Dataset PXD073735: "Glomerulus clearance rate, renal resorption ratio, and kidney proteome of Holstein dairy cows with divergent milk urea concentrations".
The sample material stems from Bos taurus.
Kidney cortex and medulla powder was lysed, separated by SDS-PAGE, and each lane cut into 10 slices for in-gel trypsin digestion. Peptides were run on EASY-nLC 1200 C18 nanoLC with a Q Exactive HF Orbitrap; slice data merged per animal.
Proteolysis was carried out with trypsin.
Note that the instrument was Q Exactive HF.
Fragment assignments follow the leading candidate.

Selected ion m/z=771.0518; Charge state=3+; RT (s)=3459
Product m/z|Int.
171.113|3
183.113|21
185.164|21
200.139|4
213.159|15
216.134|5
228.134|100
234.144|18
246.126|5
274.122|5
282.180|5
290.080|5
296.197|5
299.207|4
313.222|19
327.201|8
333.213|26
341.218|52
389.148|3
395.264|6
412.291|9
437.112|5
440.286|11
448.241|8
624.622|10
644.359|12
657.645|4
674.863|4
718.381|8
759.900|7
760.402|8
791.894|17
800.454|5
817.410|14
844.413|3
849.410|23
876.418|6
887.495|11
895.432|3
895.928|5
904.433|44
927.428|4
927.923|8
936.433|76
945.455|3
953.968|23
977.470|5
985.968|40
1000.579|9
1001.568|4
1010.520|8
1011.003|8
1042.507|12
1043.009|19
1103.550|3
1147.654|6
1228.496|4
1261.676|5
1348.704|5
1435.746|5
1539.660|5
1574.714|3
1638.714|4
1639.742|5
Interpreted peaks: 234.14 = y(2), 333.21 = y(3), 448.24 = y(4), 644.36 = y(6), 800.45 = y(7), 887.50 = y(8), 1000.58 = y(9), 1147.65 = y(10), 1261.68 = y(11), 1348.70 = y(12), 674.86 = y(12)++, 1435.75 = y(13), 718.38 = y(13)++, 791.89 = y(14)++, 849.41 = y(15)++, 936.43 = y(16)++, 985.97 = y(17)++, 1042.51 = y(18)++, 228.13 = b(3), 341.22 = b(4), 440.29 = b(5), 216.13 = y(2)-H2O, 759.90 = y(14)-CH4SO++, 817.41 = y(15)-CH4SO++, 904.43 = y(16)-CH4SO++, 927.43 = y(16)-H2O++, 927.92 = y(16)-NH3++, 953.97 = y(17)-CH4SO++, 200.14 = a(3), 313.22 = a(4), 412.29 = a(5), 171.11 = int AV, 185.16 = int VL-CO, 213.16 = int VL, 246.13 = int VC[Propionamide]-CO, 274.12 = int VC[Propionamide], 290.08 = int C[Propionamide]D, 389.15 = int VC[Propionamide]D, 437.11 = int C[Propionamide]DM[Oxidation], 760.40 = y(14)-CH4SO++ 13C, 1043.01 = y(18)++ 13C
Hits:
1. GAVLVC[Propionamide]DM[Oxidation]SSNFLSRPVDVSK	secure
Chemical formula: C98H163N27O33S2 | Calculated mass: 2310.1348 Da | Mass error: -0.5 ppm | Explained intensity: 84% | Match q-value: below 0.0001 | Source protein: Phosphoserine aminotransferase (PSAT1, A0A3S5ZPF7) | Position in protein: 238-258 | Order not shown by the fragments: G1-V3, P16-V17, S20-K21